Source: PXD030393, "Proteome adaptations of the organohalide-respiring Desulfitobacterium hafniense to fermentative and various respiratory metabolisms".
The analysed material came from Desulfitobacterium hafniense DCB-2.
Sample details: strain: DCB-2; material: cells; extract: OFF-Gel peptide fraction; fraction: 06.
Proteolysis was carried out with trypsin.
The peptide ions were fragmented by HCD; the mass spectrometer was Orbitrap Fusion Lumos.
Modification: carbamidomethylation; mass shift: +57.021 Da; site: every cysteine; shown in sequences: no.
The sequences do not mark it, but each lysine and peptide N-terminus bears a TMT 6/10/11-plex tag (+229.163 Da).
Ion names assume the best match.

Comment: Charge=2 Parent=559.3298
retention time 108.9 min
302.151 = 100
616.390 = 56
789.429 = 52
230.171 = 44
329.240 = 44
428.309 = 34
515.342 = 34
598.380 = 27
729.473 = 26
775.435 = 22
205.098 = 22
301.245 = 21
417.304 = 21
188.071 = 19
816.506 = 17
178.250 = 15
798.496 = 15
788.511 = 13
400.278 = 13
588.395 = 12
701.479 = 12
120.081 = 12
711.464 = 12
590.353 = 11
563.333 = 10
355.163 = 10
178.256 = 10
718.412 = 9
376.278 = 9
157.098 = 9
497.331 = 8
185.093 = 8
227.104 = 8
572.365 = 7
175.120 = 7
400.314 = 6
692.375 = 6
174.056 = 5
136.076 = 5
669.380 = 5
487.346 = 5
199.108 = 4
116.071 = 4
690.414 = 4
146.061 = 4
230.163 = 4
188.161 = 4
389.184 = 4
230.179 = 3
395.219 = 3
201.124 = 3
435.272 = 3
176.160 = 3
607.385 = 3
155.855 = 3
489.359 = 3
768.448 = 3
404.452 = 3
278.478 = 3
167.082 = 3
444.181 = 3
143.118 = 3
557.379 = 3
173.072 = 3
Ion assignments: 205.098 (y_1) | 302.151 (y_2) | 389.184 (y_3) | 329.240 (b_1) | 428.309 (b_2) | 515.342 (b_3) | 616.390 (b_4) | 729.473 (b_5) | 816.506 (b_6) | 497.331 (b_3-H2O) | 598.380 (b_4-H2O) | 711.464 (b_5-H2O) | 798.496 (b_6-H2O) | 301.245 (a_1) | 400.314 (a_2) | 487.346 (a_3) | 588.395 (a_4) | 701.479 (a_5) | 788.511 (a_6) | 157.098 (internal SP-CO) | 167.082 (internal SP-H2O) | 185.093 (internal SP) | 201.124 (internal LS) | 230.171 (intact tag)
Proposed peptides:
#1 VVSTLSPW (confidence 99%)
Modified residues: only the fixed ones
Chemical formula: C50[13C]4H85N10[15N]O14
Calculated monoisotopic mass: 1116.6382 Da
Bond coverage: 7 of 7
Protein: Phosphoribosylformylglycinamidine synthase (Dhaf_1471, B8FNZ8)
Position in protein: 1168-1175
Taxon: Desulfitobacterium hafniense
Neutral mass: 1116.645 Da
Specificity: one end was not made by the enzyme